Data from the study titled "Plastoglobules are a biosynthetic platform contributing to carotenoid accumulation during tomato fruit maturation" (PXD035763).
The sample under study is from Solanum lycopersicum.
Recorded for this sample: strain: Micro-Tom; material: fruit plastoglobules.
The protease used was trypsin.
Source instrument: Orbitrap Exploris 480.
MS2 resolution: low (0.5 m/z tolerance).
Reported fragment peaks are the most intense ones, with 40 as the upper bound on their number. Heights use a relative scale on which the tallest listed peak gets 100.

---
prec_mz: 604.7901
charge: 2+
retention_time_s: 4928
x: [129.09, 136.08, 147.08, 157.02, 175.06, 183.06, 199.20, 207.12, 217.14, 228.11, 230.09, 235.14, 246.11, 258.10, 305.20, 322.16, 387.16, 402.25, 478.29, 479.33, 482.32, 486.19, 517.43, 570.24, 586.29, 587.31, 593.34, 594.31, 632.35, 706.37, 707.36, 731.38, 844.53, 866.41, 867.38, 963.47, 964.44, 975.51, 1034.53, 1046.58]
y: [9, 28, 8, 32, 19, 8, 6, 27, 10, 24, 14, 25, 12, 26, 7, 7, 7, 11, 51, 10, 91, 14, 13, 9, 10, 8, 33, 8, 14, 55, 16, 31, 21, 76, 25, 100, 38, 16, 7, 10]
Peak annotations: a2 at 147.08, b2-H2O or y1-H2O at 157.02, b2 or y1 at 175.06, b3-H2O at 228.11, b3 at 246.11, y2-NH3 at 305.20, y2 at 322.16, y4 at 478.29, y4 13C at 479.33, y8 2+ at 482.32, y5 at 593.34, y5 13C at 594.31, y6 at 706.37, y6 13C at 707.36, b7 at 731.38, y7 at 866.41, y7 13C at 867.38, y8 at 963.47, y8 13C at 964.44
Leading candidate: SSAPC[+57.0215]LDGVFR [99%]
Modified residues: carbamidomethylation on C5 | Elemental formula: C51H81N15O17S | Precursor error: +0.1 ppm | Intensity explained: 69% | Backbone bonds with an ion: 6 of 10 | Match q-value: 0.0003 | Observed mass: 1207.566 Da | Order not fixed by the main ion series: S1-A3, G8-V9, F10-R11